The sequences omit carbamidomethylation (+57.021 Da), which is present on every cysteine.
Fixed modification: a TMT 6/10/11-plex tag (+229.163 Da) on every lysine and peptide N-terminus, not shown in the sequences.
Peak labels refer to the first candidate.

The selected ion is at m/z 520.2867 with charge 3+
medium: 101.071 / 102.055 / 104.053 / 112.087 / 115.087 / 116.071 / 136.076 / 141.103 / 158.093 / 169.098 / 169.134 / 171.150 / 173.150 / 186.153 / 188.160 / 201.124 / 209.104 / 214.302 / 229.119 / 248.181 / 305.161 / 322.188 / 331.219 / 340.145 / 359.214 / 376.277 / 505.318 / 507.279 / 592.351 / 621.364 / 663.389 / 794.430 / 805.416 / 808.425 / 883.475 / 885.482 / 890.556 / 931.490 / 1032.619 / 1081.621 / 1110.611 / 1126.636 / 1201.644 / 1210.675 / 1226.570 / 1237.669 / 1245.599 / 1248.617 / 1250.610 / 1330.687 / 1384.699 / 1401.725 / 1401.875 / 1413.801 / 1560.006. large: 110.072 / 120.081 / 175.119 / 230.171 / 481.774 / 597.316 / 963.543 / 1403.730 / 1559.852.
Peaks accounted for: 230.17 [cleaved tag]; 175.12 [y1]; 120.08 [imm(F)]; 597.32 [y4]; 481.77 [b4²⁺]; 158.09 [y1-NH3]; 1237.67 [b6]; 359.21 [b1]; 112.09 [imm(R-NH3)]; 305.16 [y2-NH3]; 104.05 [imm(M)]; 102.06 [imm(E)]; 331.22 [a1]; 101.07 [imm(Q)]; 322.19 [y2]
Match: EMKDFQFR (confidence 0.98)
Mods: only the fixed ones
Chemical formula: C65[13C]8H113N15[15N]2O18S
Error: +0.2 ppm
Matched intensity: 35%
Bond coverage: 4 of 7
Protein's organism: Homo sapiens
Precursor neutral mass: 1557.838 Da
Stretches of unproven order: M2-D4, F5-Q6

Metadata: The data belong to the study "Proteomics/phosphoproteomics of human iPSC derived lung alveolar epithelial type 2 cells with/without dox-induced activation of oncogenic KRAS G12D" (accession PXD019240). Species of origin: Homo sapiens. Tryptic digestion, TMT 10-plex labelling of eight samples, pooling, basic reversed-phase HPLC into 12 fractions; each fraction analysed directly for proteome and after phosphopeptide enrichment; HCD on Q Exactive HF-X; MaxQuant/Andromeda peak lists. Sample conditions: strain: iPSC line with NKX2-1 GFP and SFTPC tdTomato reporters; material: iPSC-derived alveolar epithelial type 2 cells; genotype: doxycycline-inducible KRAS G12D in AAVS1; extract: whole proteome; tmt mix: doxycycline vs vehicle. Peptides were produced with trypsin as the protease. Instrument of acquisition: Q Exactive HF-X. Note that fragments of known charge are reported as if singly charged.